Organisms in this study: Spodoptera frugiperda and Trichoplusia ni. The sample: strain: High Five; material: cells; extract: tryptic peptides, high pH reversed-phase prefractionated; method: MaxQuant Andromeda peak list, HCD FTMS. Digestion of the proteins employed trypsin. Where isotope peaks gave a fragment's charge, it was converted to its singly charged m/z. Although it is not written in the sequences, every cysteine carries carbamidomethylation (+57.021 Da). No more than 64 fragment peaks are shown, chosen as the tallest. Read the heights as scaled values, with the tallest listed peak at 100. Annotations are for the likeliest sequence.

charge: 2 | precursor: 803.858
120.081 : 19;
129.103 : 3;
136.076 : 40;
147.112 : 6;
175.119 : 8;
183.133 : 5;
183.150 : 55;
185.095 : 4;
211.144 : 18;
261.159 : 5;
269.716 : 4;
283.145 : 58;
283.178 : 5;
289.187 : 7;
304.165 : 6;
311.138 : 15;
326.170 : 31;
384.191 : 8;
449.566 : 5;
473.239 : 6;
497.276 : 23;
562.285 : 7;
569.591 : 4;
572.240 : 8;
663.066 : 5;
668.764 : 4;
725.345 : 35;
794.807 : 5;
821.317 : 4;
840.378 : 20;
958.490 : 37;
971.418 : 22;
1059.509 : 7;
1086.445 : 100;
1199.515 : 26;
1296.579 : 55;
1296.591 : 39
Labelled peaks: 147.11 y1, 289.19 y3, 562.29 y6, 725.35 y7, 840.38 y8, 971.42 y9, 1086.45 y10, 1199.52 y11, 1296.58 y12, 311.14 b2, 129.10 y1-H2O, 283.15 a2, 183.15 internal PL-CO, 211.14 internal PL, 326.17 internal PLD, 473.24 internal FPLD, 572.24 internal PLDMD, 120.08 Imm-F, 136.08 Imm-Y
Interpretation: YFPLDMDYGTDAAK
Certainty: 99%
PTMs: none
Monoisotopic mass: 1605.7021 Da
Source protein: Poly [ADP-ribose] polymerase (LOC113495048, A0A7E5VMM1)
Location: 631-644
Order not fixed by the main ion series: Y1-F2, G9-D11